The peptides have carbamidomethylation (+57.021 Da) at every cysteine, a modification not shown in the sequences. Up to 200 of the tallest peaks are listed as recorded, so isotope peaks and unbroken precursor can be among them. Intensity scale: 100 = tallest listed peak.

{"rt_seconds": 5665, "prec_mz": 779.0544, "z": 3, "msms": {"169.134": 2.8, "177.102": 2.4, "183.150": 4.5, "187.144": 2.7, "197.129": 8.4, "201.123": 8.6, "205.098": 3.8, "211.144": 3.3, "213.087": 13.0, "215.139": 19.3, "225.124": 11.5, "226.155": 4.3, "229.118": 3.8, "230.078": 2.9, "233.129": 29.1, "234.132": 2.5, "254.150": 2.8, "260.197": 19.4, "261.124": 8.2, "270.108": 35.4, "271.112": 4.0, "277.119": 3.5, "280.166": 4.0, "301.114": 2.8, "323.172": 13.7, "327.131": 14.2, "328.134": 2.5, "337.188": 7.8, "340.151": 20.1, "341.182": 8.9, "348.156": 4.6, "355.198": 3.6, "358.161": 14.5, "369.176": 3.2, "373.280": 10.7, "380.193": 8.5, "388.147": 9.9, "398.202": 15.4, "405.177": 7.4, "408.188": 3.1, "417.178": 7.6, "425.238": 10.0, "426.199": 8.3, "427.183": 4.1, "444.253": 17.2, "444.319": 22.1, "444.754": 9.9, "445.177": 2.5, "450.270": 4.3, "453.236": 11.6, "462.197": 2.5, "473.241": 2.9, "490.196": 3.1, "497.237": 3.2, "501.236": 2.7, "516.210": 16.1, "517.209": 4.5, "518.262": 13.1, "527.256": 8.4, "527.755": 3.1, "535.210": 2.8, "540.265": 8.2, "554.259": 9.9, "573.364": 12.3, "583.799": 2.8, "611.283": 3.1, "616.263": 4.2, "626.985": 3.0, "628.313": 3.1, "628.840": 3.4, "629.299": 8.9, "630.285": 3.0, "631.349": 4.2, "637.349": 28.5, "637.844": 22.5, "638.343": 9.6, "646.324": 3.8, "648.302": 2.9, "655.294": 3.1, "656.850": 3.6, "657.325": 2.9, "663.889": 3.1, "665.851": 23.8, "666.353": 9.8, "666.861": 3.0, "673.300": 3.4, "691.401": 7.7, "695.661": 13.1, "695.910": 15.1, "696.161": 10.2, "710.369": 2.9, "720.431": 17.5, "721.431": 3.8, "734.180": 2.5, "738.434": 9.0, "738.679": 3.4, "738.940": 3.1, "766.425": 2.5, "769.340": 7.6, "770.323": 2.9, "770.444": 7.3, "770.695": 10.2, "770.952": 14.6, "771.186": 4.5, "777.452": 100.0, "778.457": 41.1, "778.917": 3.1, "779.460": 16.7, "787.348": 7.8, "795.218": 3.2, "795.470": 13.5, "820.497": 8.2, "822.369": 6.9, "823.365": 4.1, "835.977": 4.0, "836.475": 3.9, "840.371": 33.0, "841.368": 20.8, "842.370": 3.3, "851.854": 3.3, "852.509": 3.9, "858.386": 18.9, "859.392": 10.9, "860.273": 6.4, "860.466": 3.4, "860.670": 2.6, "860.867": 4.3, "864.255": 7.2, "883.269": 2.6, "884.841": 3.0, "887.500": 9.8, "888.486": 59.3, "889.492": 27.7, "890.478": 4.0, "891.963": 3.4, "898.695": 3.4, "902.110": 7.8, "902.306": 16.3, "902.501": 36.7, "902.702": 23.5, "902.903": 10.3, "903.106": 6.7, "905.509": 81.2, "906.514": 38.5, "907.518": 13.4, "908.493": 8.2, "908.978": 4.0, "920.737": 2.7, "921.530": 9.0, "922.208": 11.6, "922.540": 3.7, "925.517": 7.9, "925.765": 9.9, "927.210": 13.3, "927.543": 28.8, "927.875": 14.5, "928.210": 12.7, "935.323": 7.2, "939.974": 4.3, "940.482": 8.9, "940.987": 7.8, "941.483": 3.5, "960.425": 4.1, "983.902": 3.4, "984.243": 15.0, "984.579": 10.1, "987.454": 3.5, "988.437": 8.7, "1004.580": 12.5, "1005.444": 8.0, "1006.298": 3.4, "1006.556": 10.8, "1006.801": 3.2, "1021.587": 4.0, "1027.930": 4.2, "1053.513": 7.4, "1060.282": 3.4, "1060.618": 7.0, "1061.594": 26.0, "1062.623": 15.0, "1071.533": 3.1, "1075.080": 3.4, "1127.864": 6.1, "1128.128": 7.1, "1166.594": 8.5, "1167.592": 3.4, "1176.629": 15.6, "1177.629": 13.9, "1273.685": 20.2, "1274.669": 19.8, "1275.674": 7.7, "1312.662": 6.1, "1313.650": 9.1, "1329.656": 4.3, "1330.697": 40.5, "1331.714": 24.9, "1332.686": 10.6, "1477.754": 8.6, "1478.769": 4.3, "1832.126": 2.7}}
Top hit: ELDLSDNAFGPDGVQGFEALLK (0.99)
Theoretical neutral mass: 2334.1380 Da
Error: +1.5 ppm
Bonds covered: 16 of 21
Protein's organism: Homo sapiens
Measured neutral mass: 2334.141 Da
Order not fixed by the main ion series: E1-D3, L4-D6, L21-K22
Fragment matches: 777.452 is y7, 905.509 is y8, 888.486 is y8-NH3, 778.457 is y7+i, 1330.697 is y13, 906.514 is y8+i, 270.108 is internal GPD, 840.371 is b8-H2O, 637.349 is y12^2, 889.492 is y8-NH3+i, 1061.594 is y10, 665.851 is y13^2, 444.319 is y4, 841.368 is b8-H2O+i, 1273.685 is y12, 340.151 is b3-H2O, 260.197 is y2, 215.139 is a2, 858.386 is b8, 720.431 is y6, 444.253 is y8-H2O^2, 779.460 is y7+2i, 1176.629 is y11, 358.161 is b3, 327.131 is internal GPDG, 1177.629 is y11+i, 907.518 is y8+2i, 213.087 is internal PD, 1004.580 is y9, 573.364 is y5, 453.236 is b4-H2O, 225.124 is b2-H2O, 859.392 is b8+i, 373.280 is y3, 554.259 is internal PDGVQG, 444.754 is y8-H2O^2+i, 388.147 is internal SDNA, 666.353 is y13^2+i, 887.500 is y8-H2O, 988.437 is b9-NH3, 201.123 is internal LS, 540.265 is b5-H2O, 1005.444 is b9, 787.348 is b7, 769.340 is b7-H2O, 417.178 is internal FGPD, 405.177 is internal GFEA, 348.156 is internal FEA, 271.112 is internal GPD+i, 205.098 is internal FG, 721.431 is y6+i, 229.118 is internal LD, 656.850 is y13-H2O^2, 277.119 is internal FE, 673.300 is b6, 842.370 is b8-H2O+2i, 369.176 is internal PDGV, 497.237 is internal PDGVQ, 655.294 is b6-H2O, 230.078 is internal DN, 770.323 is b7-NH3, 301.114 is internal DNA, 187.144 is y3^2, 462.197 is internal QGFE, 328.134 is internal GPDG+i, 177.102 is internal FG-CO

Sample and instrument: Sample organism: Homo sapiens. The peptide ions were fragmented by HCD.